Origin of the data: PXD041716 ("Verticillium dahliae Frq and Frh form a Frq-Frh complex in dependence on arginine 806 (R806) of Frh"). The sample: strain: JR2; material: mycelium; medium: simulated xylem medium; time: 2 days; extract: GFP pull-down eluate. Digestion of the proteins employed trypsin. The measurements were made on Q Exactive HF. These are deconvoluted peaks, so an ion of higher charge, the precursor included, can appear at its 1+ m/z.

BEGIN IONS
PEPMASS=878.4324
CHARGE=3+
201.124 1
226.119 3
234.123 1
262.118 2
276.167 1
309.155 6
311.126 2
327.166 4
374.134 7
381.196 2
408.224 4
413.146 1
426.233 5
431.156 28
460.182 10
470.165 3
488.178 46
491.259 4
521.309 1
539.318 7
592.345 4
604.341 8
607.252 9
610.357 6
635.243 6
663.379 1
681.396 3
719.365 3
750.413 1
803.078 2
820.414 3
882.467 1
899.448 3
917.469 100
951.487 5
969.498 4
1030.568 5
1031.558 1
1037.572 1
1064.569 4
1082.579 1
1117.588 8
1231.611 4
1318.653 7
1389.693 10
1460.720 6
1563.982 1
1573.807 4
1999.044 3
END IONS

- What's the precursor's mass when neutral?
  2632.275 Da [(m/z − 1.00728) × 3].

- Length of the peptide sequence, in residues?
  The peptide is 26 residues long.

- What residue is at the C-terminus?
  Arginine (R)

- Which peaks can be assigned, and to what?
  276.17 [y2], 491.26 [y4], 604.34 [y5], 719.37 [y6], 820.41 [y7], 917.47 [y8], 1030.57 [y9], 1117.59 [y10], 1231.61 [y11], 1318.65 [y12], 1389.69 [y13], 1460.72 [y14], 1573.81 [y15], 951.49 [y19^2], 1999.04 [y20], 803.08 [y24^3], 374.13 [b3], 431.16 [b4], 488.18 [b5], 635.24 [b6], 899.45 [y8-18], 1064.57 [y21-18^2], 413.15 [b4-18], 470.17 [b5-18], 460.18 [a5], 607.25 [a6], 201.12 [int(TV)], 226.12 [int(PAG)], 262.12 [int(FGG)], 327.17 [int(PAGT)], 426.23 [int(PAGTV)], 539.32 [int(PAGTVL)]

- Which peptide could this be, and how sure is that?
  1. [Gln->pyro-Glu]-QDFGGFPAGTVLAASNSIPTDLSQTR (99%)